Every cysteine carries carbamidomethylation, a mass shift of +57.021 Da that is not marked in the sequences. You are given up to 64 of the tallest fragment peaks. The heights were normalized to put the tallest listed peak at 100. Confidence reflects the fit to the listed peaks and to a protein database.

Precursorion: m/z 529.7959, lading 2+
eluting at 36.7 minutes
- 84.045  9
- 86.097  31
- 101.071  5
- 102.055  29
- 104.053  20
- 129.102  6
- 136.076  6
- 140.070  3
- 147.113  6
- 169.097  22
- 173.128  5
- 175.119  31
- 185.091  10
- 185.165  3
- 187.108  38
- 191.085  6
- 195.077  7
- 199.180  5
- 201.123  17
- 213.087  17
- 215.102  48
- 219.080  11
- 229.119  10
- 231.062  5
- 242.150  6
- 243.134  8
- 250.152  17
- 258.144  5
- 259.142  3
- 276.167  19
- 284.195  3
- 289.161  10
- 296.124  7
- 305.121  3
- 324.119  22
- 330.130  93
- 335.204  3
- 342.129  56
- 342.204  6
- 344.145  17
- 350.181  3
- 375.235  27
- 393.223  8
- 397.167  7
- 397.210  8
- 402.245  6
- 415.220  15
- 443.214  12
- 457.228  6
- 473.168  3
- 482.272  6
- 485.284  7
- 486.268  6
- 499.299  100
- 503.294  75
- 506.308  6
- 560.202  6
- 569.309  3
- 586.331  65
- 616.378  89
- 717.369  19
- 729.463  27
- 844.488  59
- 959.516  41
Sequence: VDDLLQVTR
Estimated confidence: 99%
PTMs: none
Molecular formula: C45H79N13O16
Mass error: +0.4 ppm
Organism: Psylliodes chrysocephalus
Ions assigned:
* 84.045 = Q-NH3 immonium
* 86.097 = L/I immonium
* 101.071 = Q immonium
* 173.128 = int(VT-CO)
* 175.119 = y1
* 187.108 = a2
* 201.123 = int(VT)
* 215.102 = b2
* 229.119 = int(DL)
* 231.062 = int(DD)
* 242.150 = int(LQ)
* 259.142 = y2-NH3
* 276.167 = y2
* 330.130 = b3
* 342.204 = int(DLL)
* 344.145 = int(DDL)
* 375.235 = y3
* 415.220 = a4
* 443.214 = b4
* 457.228 = int(DDLL)
* 485.284 = y4-H2O
* 486.268 = y4-NH3
* 503.294 = y4
* 616.378 = y5
* 729.463 = y6
* 844.488 = y7
* 959.516 = y8

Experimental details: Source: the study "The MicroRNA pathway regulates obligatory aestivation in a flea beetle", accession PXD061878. The sample was sourced from Psylliodes chrysocephalus. Enzyme: trypsin. Mass spectrometer Q Exactive, fragmentation HCD.